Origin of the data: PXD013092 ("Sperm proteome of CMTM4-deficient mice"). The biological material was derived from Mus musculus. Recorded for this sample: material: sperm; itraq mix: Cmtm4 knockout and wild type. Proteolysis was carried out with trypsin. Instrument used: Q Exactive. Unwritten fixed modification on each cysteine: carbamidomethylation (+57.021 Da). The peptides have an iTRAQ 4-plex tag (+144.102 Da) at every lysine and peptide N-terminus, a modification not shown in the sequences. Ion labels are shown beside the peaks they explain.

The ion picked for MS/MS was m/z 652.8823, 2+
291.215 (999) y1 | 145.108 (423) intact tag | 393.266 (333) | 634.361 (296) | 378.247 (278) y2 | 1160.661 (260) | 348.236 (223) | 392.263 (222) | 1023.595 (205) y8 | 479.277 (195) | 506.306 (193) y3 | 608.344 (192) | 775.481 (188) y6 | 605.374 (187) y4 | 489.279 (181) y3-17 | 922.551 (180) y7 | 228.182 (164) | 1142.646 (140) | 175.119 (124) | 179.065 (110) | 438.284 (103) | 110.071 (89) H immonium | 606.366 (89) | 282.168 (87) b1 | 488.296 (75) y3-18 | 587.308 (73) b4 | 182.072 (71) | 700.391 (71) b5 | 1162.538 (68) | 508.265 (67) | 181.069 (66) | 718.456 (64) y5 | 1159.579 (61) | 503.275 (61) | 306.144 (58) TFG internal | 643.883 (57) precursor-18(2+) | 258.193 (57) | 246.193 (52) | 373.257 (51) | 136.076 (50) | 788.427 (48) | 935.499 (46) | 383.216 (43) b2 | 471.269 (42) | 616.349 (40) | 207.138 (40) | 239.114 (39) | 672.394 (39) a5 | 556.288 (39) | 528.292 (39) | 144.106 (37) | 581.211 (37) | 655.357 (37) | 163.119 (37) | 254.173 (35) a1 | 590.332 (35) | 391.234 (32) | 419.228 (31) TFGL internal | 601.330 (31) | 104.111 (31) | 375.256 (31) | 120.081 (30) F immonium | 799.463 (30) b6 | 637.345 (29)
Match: HTFGLVQSK (0.99)
Modifications: only the fixed ones
Molecular formula: C54[13C]6H97N15[15N]2O15
Monoisotopic mass: 1303.7492 Da
Intensity explained: 49%
Protein match: Transmembrane protein 205 (Tmem205, Q91XE8)
Residues: 44-52
Taxon: Mus musculus
Measured neutral mass: 1303.750 Da
Residues whose order the peaks leave open: none